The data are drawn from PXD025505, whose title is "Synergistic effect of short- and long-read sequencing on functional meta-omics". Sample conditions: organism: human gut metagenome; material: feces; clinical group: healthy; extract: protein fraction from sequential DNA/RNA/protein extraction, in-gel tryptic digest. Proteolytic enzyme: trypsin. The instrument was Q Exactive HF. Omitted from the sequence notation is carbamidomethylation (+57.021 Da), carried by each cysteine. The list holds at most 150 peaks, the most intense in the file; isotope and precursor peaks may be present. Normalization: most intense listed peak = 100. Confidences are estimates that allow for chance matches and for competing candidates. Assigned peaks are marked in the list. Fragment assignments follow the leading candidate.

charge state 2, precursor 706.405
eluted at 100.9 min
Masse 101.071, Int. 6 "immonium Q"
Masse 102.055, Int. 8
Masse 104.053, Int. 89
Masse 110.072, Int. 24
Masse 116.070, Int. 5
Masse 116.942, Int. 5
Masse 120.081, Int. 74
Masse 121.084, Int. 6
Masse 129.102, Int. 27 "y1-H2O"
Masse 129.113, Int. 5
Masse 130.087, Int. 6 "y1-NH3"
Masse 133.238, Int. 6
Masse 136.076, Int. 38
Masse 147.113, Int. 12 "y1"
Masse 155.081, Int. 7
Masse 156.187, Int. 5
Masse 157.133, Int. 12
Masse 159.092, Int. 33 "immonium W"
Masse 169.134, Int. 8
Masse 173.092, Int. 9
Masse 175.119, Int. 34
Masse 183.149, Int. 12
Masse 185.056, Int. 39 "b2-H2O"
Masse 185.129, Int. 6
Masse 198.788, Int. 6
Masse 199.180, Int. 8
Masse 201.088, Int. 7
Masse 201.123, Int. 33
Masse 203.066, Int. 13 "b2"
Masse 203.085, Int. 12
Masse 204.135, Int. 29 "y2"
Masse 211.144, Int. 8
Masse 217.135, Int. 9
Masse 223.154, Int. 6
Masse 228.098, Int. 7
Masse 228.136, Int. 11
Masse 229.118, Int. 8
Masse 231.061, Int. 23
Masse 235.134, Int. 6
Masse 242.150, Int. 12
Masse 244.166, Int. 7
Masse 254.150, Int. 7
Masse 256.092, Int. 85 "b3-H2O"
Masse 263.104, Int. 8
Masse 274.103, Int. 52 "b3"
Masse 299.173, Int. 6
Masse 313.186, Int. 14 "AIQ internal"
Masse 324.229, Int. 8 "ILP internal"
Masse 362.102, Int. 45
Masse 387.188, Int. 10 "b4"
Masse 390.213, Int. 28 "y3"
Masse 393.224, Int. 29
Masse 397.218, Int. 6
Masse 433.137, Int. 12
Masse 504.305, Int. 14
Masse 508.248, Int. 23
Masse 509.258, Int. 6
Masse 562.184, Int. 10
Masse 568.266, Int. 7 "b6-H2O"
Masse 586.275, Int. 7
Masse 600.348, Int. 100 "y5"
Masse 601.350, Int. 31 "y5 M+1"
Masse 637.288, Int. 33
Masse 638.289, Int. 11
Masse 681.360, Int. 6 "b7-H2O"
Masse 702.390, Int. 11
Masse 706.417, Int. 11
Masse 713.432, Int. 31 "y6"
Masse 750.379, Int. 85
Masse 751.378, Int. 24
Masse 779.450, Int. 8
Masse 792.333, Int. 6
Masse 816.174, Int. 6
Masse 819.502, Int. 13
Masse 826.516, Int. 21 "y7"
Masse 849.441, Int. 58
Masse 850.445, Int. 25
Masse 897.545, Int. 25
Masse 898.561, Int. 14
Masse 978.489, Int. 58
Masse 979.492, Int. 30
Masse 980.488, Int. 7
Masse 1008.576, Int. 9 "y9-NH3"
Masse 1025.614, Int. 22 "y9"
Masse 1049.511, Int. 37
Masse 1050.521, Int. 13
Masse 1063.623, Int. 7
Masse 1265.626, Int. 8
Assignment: DSAIQAILPLWGK (probable)
Modifications: none
Chemical formula: C66H106N16O18
Calculated mass: 1410.7871 Da
Explained intensity: 33%
Cleavages seen: 9 of 12
Observed mass: 1410.795 Da
Residues the ladder does not order: D1-S2, Q5-A6, P9-L10